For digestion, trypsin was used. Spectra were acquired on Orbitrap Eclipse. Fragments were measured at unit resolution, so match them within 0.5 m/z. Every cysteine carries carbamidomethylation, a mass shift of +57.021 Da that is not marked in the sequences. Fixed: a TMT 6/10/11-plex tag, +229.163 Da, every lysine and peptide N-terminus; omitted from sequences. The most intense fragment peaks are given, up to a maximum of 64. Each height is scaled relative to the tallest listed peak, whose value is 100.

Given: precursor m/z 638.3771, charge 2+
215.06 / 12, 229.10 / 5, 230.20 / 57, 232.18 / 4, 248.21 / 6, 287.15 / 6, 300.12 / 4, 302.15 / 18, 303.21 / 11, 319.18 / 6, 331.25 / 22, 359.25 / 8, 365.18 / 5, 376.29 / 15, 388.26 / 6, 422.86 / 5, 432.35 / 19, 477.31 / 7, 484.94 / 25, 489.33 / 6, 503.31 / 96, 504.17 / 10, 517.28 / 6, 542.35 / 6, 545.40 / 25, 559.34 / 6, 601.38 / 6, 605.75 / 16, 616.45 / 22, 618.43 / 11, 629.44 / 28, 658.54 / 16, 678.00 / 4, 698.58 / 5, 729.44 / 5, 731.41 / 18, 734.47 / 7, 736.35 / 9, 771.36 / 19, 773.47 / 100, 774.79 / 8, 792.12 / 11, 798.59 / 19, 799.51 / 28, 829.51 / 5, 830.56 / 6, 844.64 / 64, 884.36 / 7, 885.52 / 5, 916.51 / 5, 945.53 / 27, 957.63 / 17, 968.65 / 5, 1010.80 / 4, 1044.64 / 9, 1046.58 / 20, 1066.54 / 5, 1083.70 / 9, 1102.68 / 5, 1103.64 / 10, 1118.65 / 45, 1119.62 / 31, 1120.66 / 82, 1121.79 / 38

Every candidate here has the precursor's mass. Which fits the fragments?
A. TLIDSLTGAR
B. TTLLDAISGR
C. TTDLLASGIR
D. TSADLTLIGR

B, which is TTLLDAISGR. b and y ions matched: 4 for A, 15 for B, 10 for C and 6 for D.

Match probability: 0.99
Assignments: 232.18 is y2, 319.18 is y3, 503.31 is y5, 618.43 is y6, 731.41 is y7, 422.86 is y8++, 945.53 is y9, 331.25 is b1, 545.40 is b3, 658.54 is b4, 773.47 is b5, 957.63 is b7, 1044.64 is b8, 302.15 is y3-NH3, 601.38 is y6-NH3, 1083.70 is b9-H2O, 432.35 is b2 or y4, 844.64 is y8 or b6, 629.44 is precursor-H2O++, 504.17 is y5 M+1